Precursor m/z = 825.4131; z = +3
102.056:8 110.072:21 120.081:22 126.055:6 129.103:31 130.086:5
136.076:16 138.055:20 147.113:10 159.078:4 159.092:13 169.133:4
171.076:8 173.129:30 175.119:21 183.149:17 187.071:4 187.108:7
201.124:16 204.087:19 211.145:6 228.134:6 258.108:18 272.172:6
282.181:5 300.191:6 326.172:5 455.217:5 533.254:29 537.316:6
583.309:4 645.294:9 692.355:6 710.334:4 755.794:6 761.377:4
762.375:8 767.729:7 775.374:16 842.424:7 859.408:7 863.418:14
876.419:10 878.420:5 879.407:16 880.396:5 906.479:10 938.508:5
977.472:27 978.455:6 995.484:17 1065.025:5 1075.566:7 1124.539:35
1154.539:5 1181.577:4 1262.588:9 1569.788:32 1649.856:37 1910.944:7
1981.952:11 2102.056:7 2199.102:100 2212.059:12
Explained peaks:
Imm-E: 102.056
Imm-H: 110.072
Imm-F: 120.081
y1: 175.119
b3-H2O: 258.108
PLD internal: 326.172
y4: 533.254
PLDEK internal: 583.309
y6: 775.374
y7-NH3: 859.408
y7: 876.419
y8: 977.472
y9: 1124.539
y17: 2102.056
y18: 2199.102
Peptide call: SSTPLDEKLEIHFTTLEPTC(cam)R
Posterior probability: 0.90
Mods: carbamidomethylation on C20
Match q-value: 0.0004
Species: Trypanosoma brucei
Precursor neutral mass: 2473.217 Da
Order taken from the database: S1-T3, L5-H12, L16-E17, P18-C20

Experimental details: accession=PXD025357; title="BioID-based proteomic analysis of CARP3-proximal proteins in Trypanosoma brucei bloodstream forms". The sample material stems from Trypanosoma brucei. Sample details: material: cells; time: bloodstream form. Cleaved with trypsin. Measured on Q Exactive. Where isotope peaks gave a fragment's charge, it was converted to its singly charged m/z.